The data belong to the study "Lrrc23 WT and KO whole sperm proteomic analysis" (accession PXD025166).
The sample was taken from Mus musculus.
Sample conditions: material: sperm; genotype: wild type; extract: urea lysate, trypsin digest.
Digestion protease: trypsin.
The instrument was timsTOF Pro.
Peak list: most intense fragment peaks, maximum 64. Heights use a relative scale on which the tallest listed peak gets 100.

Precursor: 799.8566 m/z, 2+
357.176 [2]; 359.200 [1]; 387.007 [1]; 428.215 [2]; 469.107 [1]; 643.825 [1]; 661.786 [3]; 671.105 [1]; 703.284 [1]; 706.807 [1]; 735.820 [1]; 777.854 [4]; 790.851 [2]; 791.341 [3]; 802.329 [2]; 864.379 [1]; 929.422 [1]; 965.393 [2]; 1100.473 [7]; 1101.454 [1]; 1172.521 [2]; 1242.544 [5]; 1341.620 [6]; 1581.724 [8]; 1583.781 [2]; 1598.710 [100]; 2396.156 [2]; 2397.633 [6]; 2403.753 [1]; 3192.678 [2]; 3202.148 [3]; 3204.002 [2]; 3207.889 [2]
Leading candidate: (cam)-AEVAAGDHPTDAEMK (confidence 0.35)
Neutral mass: 1597.699 Da
Matched peaks: 1100.473 (y10), 1242.544 (y12), 1341.620 (y13), 735.820 (y14^2+), 357.176 (b3), 428.215 (b4), 790.851 (p-18^2+), 791.341 (p-17^2+), 1598.710 (p)